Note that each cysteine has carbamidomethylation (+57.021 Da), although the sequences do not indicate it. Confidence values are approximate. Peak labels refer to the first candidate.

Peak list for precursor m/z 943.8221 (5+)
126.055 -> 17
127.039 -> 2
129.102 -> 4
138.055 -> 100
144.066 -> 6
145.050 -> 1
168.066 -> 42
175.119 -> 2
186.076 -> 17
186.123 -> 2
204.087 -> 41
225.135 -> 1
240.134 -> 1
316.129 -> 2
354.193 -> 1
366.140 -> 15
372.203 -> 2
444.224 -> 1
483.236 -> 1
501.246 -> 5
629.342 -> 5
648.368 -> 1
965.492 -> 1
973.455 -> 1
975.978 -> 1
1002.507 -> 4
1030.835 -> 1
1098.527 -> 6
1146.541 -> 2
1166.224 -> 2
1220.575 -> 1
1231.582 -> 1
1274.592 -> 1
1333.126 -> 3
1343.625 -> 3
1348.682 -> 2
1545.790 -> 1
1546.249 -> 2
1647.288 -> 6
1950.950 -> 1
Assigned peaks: none
Match: no peptide assigned

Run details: Cleavage enzyme: trypsin. Run on Q Exactive, fragmented with HCD.